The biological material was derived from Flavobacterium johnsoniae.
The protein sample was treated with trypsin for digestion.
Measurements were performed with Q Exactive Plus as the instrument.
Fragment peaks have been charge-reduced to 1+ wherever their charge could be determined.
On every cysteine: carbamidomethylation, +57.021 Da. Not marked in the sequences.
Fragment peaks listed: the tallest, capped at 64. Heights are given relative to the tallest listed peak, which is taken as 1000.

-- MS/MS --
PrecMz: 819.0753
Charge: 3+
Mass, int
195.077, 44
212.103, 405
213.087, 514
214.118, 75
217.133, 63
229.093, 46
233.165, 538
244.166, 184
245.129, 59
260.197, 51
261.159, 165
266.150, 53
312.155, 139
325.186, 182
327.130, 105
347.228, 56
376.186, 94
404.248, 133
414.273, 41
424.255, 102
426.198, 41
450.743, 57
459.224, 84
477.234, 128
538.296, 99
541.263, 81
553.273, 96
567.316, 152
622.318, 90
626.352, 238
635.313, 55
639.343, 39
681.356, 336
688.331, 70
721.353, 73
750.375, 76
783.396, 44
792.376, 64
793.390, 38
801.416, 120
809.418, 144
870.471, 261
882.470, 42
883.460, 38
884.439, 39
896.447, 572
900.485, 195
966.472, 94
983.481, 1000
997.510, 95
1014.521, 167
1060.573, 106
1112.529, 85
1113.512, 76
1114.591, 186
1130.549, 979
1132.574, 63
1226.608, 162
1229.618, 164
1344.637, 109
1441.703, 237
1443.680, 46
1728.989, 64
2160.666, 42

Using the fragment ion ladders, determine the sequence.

Taking the precursor at m/z 819.0753 with its charge of 3+, we get a neutral mass of 2454.204 Da.

y ions in order from the C-terminus, measured from water plus a proton (19.018):
y2 260.197: +241.179 = a gap (could be K + L/I, in either order)
y3 347.228: +87.031 = S
y4 404.248: +57.020 = G
y5 567.316: +163.068 = Y
y6 681.356: +114.040 = N
y7 809.418: +128.062 = Q
y8 896.447: +87.029 = S
y9 983.481: +87.034 = S
y10 1130.549: +147.068 = F
y11 1229.618: +99.069 = V
y12 1344.637: +115.019 = D
y13 1441.703: +97.066 = P
From the last y ion to the whole peptide (MH+): 1013.51 = residues not identified by this step

b series, reading in from the N-terminus, initial value a proton (1.007):
b2 261.159: +260.152 = a gap (could be F + L/I, in either order)
b3 376.186: +115.027 = D
b4 477.234: +101.048 = T
b6 688.331: +211.097 = a gap (could be N + P, in either order)
b7 801.416: +113.085 = L/I
b8 900.485: +99.069 = V
b9 1014.521: +114.036 = N
b11 1226.608: +212.087 = a gap (could be D + P, in either order)

So far the sequence reads [260.152 Da]DT[211.097 Da]LVNPDVFSSQNYGS[241.179 Da], with masses in place of the unread parts. L is written for L/I.

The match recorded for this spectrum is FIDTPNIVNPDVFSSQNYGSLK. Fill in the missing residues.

The gap of 260.152 is FI, calculated 260.152.
The gap of 211.097 is PN, calculated 211.096.
The gap of 241.179 is LK, calculated 241.179.
Peptide mass: 2454.207 Da (calculated).

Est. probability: 0.99
Ion assignments: 983.481 is y9; 1130.549 is y10; 896.447 is y8; 233.165 is a2; 213.087 is int(PD); 212.103 is int(PN); 681.356 is y6; 1441.703 is y13; 900.485 is b8; 325.186 is int(PNI); 1014.521 is b9; 261.159 is b2; 1229.618 is y11; 1226.608 is b11; 567.316 is y5; 809.418 is y7; 312.155 is int(PDV); 404.248 is y4; 477.234 is b4; 801.416 is b7; 1344.637 is y12; 327.130 is int(NPD); 424.255 is int(PNIV); 538.296 is int(PNIVN); 997.510 is b9-NH3; 376.186 is b3; 1112.529 is y10-H2O; 459.224 is b4-H2O; 1113.512 is y10-NH3; 214.118 is int(VN); 721.353 is y13^2+; 688.331 is b6; 347.228 is y3; 260.197 is y2; 783.396 is b7-H2O; 882.470 is b8-H2O; 426.198 is int(VNPD); 884.439 is y16^2+; 883.460 is b8-NH3